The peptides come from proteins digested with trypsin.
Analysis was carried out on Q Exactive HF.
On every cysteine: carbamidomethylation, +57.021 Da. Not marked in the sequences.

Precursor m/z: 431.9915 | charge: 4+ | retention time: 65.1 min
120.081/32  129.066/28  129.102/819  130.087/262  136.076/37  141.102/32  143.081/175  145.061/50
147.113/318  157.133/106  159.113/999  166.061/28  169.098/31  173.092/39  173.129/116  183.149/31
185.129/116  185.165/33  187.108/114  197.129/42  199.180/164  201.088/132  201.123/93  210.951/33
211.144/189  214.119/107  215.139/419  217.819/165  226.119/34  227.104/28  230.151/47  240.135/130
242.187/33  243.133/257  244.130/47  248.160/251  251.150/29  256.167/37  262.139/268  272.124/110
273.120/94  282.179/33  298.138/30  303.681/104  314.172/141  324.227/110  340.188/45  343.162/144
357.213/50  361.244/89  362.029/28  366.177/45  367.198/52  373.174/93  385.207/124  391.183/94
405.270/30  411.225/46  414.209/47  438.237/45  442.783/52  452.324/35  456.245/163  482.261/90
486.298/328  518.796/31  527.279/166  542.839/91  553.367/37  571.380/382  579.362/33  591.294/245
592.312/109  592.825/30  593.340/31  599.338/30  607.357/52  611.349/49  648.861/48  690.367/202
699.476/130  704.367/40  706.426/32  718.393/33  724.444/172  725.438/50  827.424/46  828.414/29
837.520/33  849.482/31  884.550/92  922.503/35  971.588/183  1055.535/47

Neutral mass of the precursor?
Computed: 1723.937 Da. Method: (m/z − 1.00728) × 4.

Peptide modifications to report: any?
None.

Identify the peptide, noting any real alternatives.
SVLEIKDLHVSIEDK (confidence 0.99)

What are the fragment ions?
129.10 = y1-H2O, 130.09 = y1-NH3, 147.11 = y1, 159.11 = a2, 169.10 = b2-H2O, 187.11 = b2, 244.13 = y2-H2O, 262.14 = y2, 282.18 = b3-H2O, 314.17 = y8(3+), 357.21 = internal IKD, 366.18 = internal DLH, 373.17 = y3-H2O, 391.18 = y3, 411.23 = b4-H2O, 414.21 = y7(2+), 591.29 = y5, 592.31 = y10(2+), 611.35 = b11(2+), 648.86 = y11(2+), 690.37 = y6, 704.37 = y12-H2O(2+), 827.42 = y7, 922.50 = y8-H2O, 1055.54 = y9
Looks chimeric with: AAAELALISGQKPLITK/4 at m/z 431.76, with 143.08 = b2, 214.12 = b3, 248.16 = y2, 343.16 = b4, 361.24 = y3, 456.25 = b5, 527.28 = b6, 571.38 = y5, 699.48 = y6, 884.55 = y8, 971.59 = y9